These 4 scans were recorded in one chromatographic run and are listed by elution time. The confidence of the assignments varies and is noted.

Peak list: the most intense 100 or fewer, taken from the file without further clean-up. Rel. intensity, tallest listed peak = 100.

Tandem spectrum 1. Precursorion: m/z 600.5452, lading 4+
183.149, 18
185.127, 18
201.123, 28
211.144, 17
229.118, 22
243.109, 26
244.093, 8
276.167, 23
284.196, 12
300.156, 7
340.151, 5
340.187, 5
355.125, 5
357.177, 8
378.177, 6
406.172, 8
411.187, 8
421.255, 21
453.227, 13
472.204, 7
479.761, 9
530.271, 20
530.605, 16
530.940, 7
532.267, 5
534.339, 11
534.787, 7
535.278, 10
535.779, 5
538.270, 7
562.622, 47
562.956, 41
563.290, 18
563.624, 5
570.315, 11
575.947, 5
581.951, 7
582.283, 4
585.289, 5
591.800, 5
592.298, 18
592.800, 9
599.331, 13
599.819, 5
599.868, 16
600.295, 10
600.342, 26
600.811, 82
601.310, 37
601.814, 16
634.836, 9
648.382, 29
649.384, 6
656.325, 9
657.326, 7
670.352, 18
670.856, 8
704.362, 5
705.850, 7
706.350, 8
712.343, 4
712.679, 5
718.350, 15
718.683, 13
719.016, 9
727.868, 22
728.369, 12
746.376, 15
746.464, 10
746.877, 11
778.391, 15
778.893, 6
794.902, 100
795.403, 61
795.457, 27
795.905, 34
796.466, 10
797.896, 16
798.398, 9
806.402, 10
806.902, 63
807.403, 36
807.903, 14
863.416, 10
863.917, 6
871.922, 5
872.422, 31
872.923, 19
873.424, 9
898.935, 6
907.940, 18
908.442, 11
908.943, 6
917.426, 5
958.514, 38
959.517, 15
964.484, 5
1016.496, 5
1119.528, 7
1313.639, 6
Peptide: VEQDLAMGTDAEGEK[+8.0142]IK[+8.0142]DHMR[+10.0083] (0.99)
Mods: a heavy SILAC label on K15, a heavy SILAC label on K17 and a heavy SILAC label on R21; Calculated monoisotopic mass: 2398.1467 Da; Matched intensity: 33%; Backbone bonds with an ion: 14 of 20; From protein: Protein ROP (Rop, Q07327); Taxon: Drosophila melanogaster; Observed mass: 2398.152 Da; Order taken from the database: V1-E2, G13-I16, K17-D18, H19-M20
Annotation: 185.127 y1; 453.227 y3; 704.362 y5; 570.315 y9^2; 634.836 y10^2; 670.352 y11^2; 727.868 y12^2; 778.391 y13^2; 806.902 y14^2; 538.270 y14^3; 872.422 y15^2; 581.951 y15^3; 907.940 y16^2; 964.484 y17^2; 229.118 b2; 357.177 b3; 472.204 b4; 585.289 b5; 656.325 b6; 797.896 y14-18^2; 863.416 y15-18^2; 898.935 y16-18^2; 340.151 b3-17; 201.123 a2; 300.156 DLA internal; 582.283 y15^3 M+1; 657.326 b6 M+1; 670.856 y11^2 M+1; 728.369 y12^2 M+1; 778.893 y13^2 M+1; 798.398 y14-18^2 M+1; 807.403 y14^2 M+1; 807.903 y14^2 M+2; 863.917 y15-18^2 M+1; 872.923 y15^2 M+1; 873.424 y15^2 M+2; 908.442 y16^2 M+1; 908.943 y16^2 M+2

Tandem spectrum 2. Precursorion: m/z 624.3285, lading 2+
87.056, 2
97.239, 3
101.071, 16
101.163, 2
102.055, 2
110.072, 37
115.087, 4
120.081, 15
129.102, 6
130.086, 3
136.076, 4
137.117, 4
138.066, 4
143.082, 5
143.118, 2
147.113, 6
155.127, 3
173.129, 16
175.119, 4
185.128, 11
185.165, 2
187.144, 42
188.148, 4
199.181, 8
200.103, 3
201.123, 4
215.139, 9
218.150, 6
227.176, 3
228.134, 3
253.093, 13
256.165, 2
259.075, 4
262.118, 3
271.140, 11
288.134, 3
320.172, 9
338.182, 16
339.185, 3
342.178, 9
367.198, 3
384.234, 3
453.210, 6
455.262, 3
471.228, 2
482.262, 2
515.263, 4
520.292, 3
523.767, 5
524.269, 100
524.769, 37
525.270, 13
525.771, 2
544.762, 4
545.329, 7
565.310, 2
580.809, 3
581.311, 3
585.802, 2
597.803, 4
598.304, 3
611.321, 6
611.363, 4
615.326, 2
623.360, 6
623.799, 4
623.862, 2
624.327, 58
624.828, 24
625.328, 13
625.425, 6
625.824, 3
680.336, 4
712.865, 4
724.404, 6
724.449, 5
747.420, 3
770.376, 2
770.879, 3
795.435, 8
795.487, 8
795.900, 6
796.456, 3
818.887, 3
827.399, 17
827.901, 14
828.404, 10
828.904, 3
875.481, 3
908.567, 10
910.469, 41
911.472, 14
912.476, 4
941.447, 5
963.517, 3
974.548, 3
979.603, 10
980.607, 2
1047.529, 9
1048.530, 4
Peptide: SIHDAIC[+125.0477]VVR[+10.0083] (0.50); or SLHDALC[+125.0477]VVR[+10.0083] (0.50)
Observed mass: 1246.642 Da
Annotation, assuming the first: 185.128 y1; 611.321 y4; 724.404 y5; 795.435 y6; 910.469 y7; 1047.529 y8; 524.269 y8^2; 580.809 y9^2; 201.123 b2; 338.182 b3; 453.210 b4; 515.263 y8-18^2; 320.172 b3-18; 173.129 a2; 615.326 prec-18^2; 624.327 prec^2; 253.093 HD internal; 110.072 imm H; 339.185 b3 M+1; 524.769 y8^2 M+1; 525.270 y8^2 M+2; 525.771 y8^2 M+3; 581.311 y9^2 M+1; 624.828 prec^2 M+1; 625.328 prec^2 M+2; 625.824 prec^2 M+3; 911.472 y7 M+1; 912.476 y7 M+2; 1048.530 y8 M+1

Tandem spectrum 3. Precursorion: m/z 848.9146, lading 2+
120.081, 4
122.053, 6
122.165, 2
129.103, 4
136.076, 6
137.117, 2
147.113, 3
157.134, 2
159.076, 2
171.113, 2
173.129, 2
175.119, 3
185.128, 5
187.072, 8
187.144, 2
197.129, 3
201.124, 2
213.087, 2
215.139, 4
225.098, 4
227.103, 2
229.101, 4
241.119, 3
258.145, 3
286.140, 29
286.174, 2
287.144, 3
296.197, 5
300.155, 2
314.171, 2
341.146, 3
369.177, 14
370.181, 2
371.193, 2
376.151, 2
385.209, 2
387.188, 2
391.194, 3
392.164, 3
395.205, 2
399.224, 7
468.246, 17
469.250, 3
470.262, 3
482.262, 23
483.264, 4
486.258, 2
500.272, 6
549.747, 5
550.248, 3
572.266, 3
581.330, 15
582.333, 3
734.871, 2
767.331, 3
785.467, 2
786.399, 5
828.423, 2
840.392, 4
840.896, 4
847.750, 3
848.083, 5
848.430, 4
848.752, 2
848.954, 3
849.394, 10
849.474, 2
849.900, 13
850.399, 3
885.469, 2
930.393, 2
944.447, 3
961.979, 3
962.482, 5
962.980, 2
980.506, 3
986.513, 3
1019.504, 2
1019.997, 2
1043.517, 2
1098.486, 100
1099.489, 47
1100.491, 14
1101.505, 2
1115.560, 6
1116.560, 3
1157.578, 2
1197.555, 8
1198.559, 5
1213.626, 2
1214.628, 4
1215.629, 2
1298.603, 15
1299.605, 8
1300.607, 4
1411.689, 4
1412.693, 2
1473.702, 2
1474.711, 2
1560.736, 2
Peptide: DAVITVPAYFNDSQ[+0.9840]R (0.90)
Mods: deamidation on Q14; Calculated monoisotopic mass: 1695.8104 Da; Matched intensity: 61%; Backbone bonds with an ion: 9 of 14; Observed mass: 1695.815 Da; Order taken from the database: D1-A2, P7-A8, F10-D12, S13-Q14
Annotation: 175.119 y1; 391.194 y3; 767.331 y6; 930.393 y7; 1098.486 y9; 549.747 y9^2; 1197.555 y10; 1298.603 y11; 1411.689 y12; 187.072 b2; 286.140 b3; 399.224 b4; 500.272 b5; 482.262 b5-18; 581.330 b6-18; 159.076 a2; 258.145 a3; 171.113 AV internal; 173.129 TV-28 internal; 187.144 IT-28 internal; 197.129 VP internal; 201.124 TV internal; 215.139 IT internal; 120.081 imm F; 136.076 imm Y; 287.144 b3 M+1; 483.264 b5-18 M+1; 550.248 y9^2 M+1; 582.333 b6-18 M+1; 1099.489 y9 M+1; 1100.491 y9 M+2; 1198.559 y10 M+1; 1299.605 y11 M+1; 1300.607 y11 M+2; 1412.693 y12 M+1

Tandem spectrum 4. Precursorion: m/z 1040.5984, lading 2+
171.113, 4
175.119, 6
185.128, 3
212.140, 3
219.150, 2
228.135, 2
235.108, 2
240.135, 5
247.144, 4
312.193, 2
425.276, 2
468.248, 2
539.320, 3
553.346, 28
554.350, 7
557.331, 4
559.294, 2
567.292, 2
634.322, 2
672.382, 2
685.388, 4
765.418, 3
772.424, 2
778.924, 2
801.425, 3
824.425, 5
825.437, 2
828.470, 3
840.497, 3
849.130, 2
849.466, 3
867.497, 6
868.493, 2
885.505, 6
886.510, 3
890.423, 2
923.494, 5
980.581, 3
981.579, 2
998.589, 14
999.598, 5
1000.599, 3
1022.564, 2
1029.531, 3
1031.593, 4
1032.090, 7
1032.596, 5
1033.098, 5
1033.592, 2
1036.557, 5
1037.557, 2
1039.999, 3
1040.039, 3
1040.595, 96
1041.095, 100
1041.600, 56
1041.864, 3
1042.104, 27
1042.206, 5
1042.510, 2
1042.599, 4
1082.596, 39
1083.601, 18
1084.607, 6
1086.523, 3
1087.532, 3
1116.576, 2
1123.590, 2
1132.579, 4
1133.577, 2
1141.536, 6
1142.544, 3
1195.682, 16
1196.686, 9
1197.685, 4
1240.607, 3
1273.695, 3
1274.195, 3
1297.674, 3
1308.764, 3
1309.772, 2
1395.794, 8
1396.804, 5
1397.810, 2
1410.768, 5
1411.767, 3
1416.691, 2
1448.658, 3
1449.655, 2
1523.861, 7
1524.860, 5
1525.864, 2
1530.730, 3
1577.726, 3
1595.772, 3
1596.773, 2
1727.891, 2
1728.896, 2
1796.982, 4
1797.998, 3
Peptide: [+42.0106]-KISSVQSIIPALELANAQR (0.85); or something else (0.15)
Mods: acetylation on the N-terminus; Calculated monoisotopic mass: 2079.1688 Da; Matched intensity: 73%; Backbone bonds with an ion: 11 of 18; From protein: Heat shock protein 60A (Hsp60A, O02649); Taxon: Drosophila melanogaster; Observed mass: 2079.182 Da; Order taken from the database: S3-V5, P10-L12, A15-Q18
Annotation: 175.119 y1; 559.294 y5; 672.382 y6; 801.425 y7; 1082.596 y10; 1195.682 y11; 1308.764 y12; 1395.794 y13; 1523.861 y14; 1796.982 y17; 171.113 b1; 557.331 b5; 685.388 b6; 772.424 b7; 885.505 b8; 998.589 b9; 539.320 b5-18; 867.497 b8-18; 980.581 b9-18; 1031.593 prec-18^2; 1040.595 prec^2; 185.128 AL internal; 228.135 VQ internal; 868.493 b8-18 M+1; 886.510 b8 M+1; 981.579 b9-18 M+1; 999.598 b9 M+1; 1000.599 b9 M+2; 1032.090 prec-18^2 M+1; 1032.596 prec-18^2 M+2; 1033.098 prec-18^2 M+3; 1041.095 prec^2 M+1; 1041.600 prec^2 M+2; 1042.104 prec^2 M+3; 1083.601 y10 M+1; 1084.607 y10 M+2; 1196.686 y11 M+1; 1197.685 y11 M+2; 1309.772 y12 M+1; 1396.804 y13 M+1; 1397.810 y13 M+2; 1524.860 y14 M+1; 1525.864 y14 M+2; 1797.998 y17 M+1

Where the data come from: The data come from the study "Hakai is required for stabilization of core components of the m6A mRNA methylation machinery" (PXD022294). Sample from Drosophila melanogaster. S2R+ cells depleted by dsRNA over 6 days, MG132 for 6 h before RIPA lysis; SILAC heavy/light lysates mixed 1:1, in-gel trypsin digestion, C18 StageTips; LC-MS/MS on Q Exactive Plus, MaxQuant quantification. Conditions of this sample: strain: S2R+; material: cells; silac mix: Hakai knockdown (heavy) vs lacZ control knockdown (light), forward. The digesting enzyme was trypsin. Data were collected with HCD fragmentation on Q Exactive Plus.